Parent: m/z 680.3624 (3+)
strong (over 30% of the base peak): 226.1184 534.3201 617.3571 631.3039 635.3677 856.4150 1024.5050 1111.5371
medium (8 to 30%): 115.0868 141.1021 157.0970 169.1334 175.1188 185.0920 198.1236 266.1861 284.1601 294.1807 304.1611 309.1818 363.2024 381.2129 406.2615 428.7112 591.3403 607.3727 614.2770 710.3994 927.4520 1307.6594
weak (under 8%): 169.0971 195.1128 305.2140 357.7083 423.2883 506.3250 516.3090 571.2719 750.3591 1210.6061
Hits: {"(tmtpro)-TQTPPVSPAPQPTEER": 0.99}
PTMs: a TMTpro tag on the N-terminus | Formula: C82[13C]7H144N22[15N]2O30 | Share of listed intensity explained: 83% | Backbone bonds with an ion: 12 of 15 | Residues whose order the peaks leave open: P10-Q11, P12-E14
Annotated peaks:
b3+ 635.3677
y5+ 631.3039
y7+ 856.4150
b2+ 534.3201
y9+ 1024.5050
b3-H2O+ 617.3571
internal PQ 226.1184
y10+ 1111.5371
b1+ 406.2615
y2+ 304.1611
y1+ 175.1188
internal PPVS 381.2129
a3+ 607.3727
internal SP 185.0920
internal PPV 294.1807
y5-NH3+ 614.2770
y8+ 927.4520
internal PQ-CO 198.1236
internal PA-CO 141.1021
y12+ 1307.6594
internal SP-CO 157.0970
y7++ 428.7112
internal PVS 284.1601
internal PA 169.0971
b2-H2O+ 516.3090
y11+ 1210.6061
tag ion 305.2140
internal PP 195.1128
a2+ 506.3250

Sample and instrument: Biological source: Homo sapiens. Recorded for this sample: strain: HEK293; material: cells; fraction: 2. Enzymatic digestion was performed using trypsin. MS/MS on Q Exactive, fragmentation by HCD.